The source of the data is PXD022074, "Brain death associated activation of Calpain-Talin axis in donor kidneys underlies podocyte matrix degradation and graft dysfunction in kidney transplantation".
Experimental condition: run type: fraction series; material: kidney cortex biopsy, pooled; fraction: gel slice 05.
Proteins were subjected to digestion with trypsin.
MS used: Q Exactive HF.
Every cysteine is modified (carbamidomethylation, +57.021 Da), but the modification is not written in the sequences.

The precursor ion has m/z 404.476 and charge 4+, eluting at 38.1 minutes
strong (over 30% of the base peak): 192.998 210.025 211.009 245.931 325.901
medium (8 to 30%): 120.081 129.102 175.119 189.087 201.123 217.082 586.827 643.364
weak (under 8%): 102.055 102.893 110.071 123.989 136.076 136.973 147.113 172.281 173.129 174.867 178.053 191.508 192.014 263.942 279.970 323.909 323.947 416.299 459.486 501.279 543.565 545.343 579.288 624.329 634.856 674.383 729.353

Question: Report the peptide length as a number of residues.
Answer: The peptide has 13 residues.

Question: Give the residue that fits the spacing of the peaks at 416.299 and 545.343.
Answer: Here the gap is 129.044, a match for glutamate (E) with its residue mass of 129.043.

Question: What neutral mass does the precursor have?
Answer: 1613.875 Da, obtained as 4 × (m/z − 1.00728).

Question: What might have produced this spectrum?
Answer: ISELERNVEELKR, firm, 99%

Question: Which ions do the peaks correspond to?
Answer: 102.055 = imm(E); 173.129 = a2; 175.119 = y1; 201.123 = b2; 416.299 = y3; 501.279 = y12+++; 545.343 = y4; 586.827 = y9++; 634.856 = y10-NH3++; 643.364 = y10++; 674.383 = y5

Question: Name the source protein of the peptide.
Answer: Laminin subunit beta-1 (LAMB1, P07942), residues 1648 to 1660.

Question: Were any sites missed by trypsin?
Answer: 2, namely after R6 and K12.

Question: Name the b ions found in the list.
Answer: b2.

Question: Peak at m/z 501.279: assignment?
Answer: m/z: 501.279 | Ion: y12+++ | Description: the last 12 residues (SELERNVEELKR), charge 3+